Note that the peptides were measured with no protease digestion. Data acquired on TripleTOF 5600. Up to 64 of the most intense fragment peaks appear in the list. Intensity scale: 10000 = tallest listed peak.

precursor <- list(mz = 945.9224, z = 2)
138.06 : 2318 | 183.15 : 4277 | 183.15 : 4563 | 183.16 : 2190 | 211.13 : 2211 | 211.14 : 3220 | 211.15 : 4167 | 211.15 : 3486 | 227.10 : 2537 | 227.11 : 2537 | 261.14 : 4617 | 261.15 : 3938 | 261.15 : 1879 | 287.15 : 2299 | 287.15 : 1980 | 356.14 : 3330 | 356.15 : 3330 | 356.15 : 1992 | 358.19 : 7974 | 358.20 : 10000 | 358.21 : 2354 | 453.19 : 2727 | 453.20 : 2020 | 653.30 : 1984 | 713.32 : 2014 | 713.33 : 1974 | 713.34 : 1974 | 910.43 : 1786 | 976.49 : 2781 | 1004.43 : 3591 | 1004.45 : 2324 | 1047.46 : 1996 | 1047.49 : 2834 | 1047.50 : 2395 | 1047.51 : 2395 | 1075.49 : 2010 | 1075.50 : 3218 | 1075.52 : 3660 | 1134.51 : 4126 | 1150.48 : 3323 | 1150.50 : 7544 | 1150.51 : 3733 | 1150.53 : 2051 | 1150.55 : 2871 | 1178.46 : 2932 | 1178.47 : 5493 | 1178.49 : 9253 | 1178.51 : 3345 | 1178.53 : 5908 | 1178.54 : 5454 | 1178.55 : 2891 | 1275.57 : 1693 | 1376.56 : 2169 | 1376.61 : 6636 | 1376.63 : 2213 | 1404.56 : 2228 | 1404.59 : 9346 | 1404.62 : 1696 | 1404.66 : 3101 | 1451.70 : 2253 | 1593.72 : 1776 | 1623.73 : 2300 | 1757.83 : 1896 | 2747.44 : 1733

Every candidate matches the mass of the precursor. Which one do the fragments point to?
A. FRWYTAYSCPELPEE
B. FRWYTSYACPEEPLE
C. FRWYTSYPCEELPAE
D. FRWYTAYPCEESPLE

B, i.e. FRWYTSYACPEEPLE.

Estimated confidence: 99%
Fragment assignments: y2 = 261.15 | b2-NH3 = 287.15 | y3 = 358.20 | y6 = 713.34 | b7 = 1004.45 | a8 = 1047.51 | b8 = 1075.50 | a9 = 1150.51 | b9 = 1178.51 | b10 = 1275.57 | a11 = 1376.61 | b11 = 1404.59